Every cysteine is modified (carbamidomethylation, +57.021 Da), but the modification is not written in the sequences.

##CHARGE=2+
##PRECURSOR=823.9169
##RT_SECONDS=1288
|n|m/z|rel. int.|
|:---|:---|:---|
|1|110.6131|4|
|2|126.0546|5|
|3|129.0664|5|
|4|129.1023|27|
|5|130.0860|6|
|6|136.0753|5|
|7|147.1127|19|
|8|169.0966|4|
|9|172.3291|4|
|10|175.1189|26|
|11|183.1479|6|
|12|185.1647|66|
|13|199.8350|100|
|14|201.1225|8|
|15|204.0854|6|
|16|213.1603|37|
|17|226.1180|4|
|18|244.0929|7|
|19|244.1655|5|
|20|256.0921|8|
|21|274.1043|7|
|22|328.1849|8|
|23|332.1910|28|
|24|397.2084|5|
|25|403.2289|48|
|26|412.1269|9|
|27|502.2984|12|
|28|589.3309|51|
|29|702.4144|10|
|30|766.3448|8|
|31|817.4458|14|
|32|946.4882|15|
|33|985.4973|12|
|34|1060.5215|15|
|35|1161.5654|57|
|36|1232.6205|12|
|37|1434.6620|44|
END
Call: LVDSATNEDISVAGQK, 99%
PTMs: none
Molecular formula: C68H115N19O28
Theoretical neutral mass: 1645.8159 Da
Backbone bonds with an ion: 13 of 15
Measured neutral mass: 1645.819 Da
Matched peaks: a2 at 185.1647; y11 at 1161.5654; y6 at 589.3309; y4 at 403.2289; y14 at 1434.6620; b2 at 213.1603; y3 at 332.1910; y1-H2O at 129.1023; y1 at 147.1127; y9 at 946.4882; y10 at 1060.5215; y8 at 817.4458; y12 at 1232.6205; y5 at 502.2984; y7 at 702.4144; int. IS at 201.1225; b3 at 328.1849; int. DSA-H2O at 256.0921; int. DSA at 274.1043; int. NE at 244.0929; y1-NH3 at 130.0860; b4-H2O at 397.2084; int. AG at 129.0664

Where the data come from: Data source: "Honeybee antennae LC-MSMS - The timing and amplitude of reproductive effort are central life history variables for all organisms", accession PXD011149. Taxonomy: Apis mellifera. The sample was digested using trypsin. For these measurements the instrument was Q Exactive.